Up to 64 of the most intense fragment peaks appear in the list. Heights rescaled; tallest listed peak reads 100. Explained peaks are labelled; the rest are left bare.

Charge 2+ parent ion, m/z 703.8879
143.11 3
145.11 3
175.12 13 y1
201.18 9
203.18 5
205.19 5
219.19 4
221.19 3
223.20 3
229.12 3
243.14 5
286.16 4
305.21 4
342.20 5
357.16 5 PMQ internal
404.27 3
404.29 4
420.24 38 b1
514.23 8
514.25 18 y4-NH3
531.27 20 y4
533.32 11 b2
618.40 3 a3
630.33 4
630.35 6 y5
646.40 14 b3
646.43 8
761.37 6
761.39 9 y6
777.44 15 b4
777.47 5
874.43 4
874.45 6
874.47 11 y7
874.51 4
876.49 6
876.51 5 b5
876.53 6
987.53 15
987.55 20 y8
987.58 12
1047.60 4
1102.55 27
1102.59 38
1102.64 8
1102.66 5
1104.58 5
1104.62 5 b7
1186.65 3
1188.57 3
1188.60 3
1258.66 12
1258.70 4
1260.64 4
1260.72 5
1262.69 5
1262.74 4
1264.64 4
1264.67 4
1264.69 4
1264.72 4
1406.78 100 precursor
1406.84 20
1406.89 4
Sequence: (+304.21)-DLLMVPMQR (very strong)
Modifications: an iTRAQ 8-plex tag on the N-terminus
Molecular formula: C54[13C]7H107N16[15N]O16S2
Calculated mass: 1405.7728 Da
Error: -8.2 ppm
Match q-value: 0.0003
Source protein: Vav guanine nucleotide exchange factor 1 (VAV1, A0ABI8AQY7)
Location: 325-333
Organism: Felis catus
Observed mass: 1405.761 Da

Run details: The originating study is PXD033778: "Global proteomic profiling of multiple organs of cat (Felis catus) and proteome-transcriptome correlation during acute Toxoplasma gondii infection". Sampled organism(s): Felis catus. Sample details: time: 7 days post-infection. Digested with trypsin. Instrument: TripleTOF 5600.